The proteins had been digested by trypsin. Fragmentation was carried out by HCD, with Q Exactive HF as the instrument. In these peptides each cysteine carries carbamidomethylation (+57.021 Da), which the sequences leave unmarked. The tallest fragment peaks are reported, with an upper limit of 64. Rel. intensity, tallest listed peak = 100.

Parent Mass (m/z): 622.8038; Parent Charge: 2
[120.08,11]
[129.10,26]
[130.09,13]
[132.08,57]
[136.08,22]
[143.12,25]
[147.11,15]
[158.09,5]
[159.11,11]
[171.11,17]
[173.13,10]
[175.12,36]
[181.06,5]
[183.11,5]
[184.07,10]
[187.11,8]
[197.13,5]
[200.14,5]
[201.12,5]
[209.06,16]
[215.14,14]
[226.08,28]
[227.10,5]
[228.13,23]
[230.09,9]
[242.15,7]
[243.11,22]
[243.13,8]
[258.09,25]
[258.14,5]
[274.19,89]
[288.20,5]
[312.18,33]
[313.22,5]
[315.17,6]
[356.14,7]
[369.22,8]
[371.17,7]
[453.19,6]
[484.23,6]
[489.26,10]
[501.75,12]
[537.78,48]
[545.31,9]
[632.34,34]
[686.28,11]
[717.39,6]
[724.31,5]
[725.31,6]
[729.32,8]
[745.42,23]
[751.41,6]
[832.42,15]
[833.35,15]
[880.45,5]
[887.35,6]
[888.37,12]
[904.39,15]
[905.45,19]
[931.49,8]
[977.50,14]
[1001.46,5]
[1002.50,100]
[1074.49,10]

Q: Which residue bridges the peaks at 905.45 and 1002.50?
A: Observed 97.05, residue mass 97.05, matched to proline (P).

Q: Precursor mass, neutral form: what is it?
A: 1243.593 Da, i.e. (m/z − 1.00728) × 2.

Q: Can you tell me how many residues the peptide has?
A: 11 residues.

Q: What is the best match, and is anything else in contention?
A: NQPCISGVDVR
How sure: 99%

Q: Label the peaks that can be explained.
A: 175.12 y1, 274.19 y2, 632.34 y6, 745.42 y7, 905.45 y8, 1002.50 y9, 501.75 y9++, 243.11 b2, 158.09 y1-NH3, 226.08 b2-NH3, 258.14 internal ISG, 371.17 internal PCI

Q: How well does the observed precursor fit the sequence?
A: From the calculated m/z, 622.8062, an error of -3.9 ppm follows.

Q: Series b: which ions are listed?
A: b2.

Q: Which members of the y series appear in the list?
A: y1, y2, y6, y7, y8 and y9.

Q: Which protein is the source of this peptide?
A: Leucine-rich repeat-containing protein 34 (Lrrc34, Q9DAM1), residues 72 to 82.